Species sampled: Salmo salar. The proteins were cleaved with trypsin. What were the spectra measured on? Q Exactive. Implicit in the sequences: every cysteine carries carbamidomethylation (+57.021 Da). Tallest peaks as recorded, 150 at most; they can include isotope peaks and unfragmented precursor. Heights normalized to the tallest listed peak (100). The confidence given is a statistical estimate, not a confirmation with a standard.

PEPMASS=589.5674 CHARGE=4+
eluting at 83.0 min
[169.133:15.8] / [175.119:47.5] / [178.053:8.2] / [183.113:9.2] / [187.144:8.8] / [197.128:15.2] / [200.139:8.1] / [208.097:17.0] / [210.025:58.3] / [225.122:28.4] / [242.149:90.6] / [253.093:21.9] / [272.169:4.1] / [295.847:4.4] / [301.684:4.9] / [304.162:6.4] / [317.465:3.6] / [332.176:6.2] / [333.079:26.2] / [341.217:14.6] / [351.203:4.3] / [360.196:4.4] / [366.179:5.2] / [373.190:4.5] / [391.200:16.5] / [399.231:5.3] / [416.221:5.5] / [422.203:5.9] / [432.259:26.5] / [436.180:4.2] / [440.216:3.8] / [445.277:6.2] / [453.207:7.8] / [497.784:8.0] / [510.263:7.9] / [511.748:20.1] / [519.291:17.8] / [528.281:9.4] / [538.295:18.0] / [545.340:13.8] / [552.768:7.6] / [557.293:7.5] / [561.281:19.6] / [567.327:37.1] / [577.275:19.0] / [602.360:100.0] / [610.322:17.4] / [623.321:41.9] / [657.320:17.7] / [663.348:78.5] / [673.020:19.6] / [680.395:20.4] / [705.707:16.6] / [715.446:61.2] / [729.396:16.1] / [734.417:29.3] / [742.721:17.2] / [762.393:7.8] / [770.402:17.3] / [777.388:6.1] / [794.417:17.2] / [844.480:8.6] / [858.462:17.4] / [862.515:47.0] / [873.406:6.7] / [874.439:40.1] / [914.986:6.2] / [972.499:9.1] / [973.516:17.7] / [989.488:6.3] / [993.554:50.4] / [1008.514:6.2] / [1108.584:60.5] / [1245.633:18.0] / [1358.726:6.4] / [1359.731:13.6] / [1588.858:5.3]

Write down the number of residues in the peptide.
Length: 20 residues.

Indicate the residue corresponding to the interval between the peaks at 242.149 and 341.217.
Spacing 99.068 -> valine (V), residue mass 99.068.

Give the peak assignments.
- 175.119: y1 +R
- 304.162: y2 +E
- 432.259: y3 +K
- 545.340: y4 +L
- 602.360: y5 +G
- 301.684: y5(2+)
- 715.446: y6 +L
- 862.515: y7 +F
- 993.554: y8 +M
- 1108.584: y9 +D
- 1245.633: y10 +H
- 623.321: y10(2+)
- 1358.726: y11 +L
- 729.396: y12(2+) +V
- 914.986: y15(2+) +NKE
- 610.322: y15(3+)
- 972.499: y16(2+) +D
- 242.149: b2 +LQ
- 341.217: b3 +V
- 225.122: b2-17
- 510.263: b5-17
- 253.093: int. HD
- 366.179: int. LHD

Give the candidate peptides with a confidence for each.
LQVADNKEVLHDMFLGLKER
Posterior probability: 99%

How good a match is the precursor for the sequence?
Calculated m/z 589.5677 implies an error of -0.5 ppm.

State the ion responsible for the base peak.
The ion observed at m/z 602.360 is y5. It represents the last 5 residues (GLKER), charge 1+.

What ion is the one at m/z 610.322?
At m/z 610.322: y15(3+), corresponding to the last 15 residues (NKEVLHDMFLGLKER), charge 3+.

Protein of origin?
Apolipoprotein B-100 isoform X1 (apobb.1, A0A1S3M8X5), residues 3504 to 3523 (shared; other genes: 1).